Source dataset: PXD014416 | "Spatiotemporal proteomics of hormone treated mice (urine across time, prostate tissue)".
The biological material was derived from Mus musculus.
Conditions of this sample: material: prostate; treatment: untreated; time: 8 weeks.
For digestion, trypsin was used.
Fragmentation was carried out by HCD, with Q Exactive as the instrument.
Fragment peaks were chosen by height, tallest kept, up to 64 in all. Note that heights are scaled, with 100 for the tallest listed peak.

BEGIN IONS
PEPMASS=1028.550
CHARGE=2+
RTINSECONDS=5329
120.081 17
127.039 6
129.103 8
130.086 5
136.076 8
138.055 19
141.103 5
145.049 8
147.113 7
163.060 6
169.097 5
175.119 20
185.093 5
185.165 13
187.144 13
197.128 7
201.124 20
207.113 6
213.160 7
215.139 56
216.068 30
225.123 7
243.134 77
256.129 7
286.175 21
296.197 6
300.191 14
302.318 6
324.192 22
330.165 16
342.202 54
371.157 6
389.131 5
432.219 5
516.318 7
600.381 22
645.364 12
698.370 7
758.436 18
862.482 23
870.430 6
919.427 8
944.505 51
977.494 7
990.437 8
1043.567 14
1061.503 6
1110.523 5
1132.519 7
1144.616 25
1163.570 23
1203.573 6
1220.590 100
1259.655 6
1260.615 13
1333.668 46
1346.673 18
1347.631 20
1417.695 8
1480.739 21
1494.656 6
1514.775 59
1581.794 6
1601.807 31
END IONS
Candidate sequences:
- EIVISPASDTVGELEQQLK [0.90]
Molecular formula: C89H150N22O33
Theoretical neutral mass: 2055.0736 Da
Matched intensity: 51%
Bond coverage: 14 of 18
Species: Mus musculus
Precursor neutral mass: 2055.085 Da
Identified fragments: y1-H2O 129.10, y1-NH3 130.09, internal-PA-CO 141.10, y1 147.11, internal-PA 169.10, internal-SP 185.09, internal-IV-CO 185.17, internal-IS 201.12, internal-IV 213.16, a2 215.14, b2-H2O 225.12, b2 243.13, internal-SPA 256.13, internal-VIS 300.19, b3-H2O 324.19, b3 342.20, internal-PASD 371.16, y4 516.32, y5 645.36, y6 758.44, y8 944.51, y9 1043.57, y10 1144.62, y11 1259.66, y12 1346.67, y13 1417.70, y14 1514.78, y15 1601.81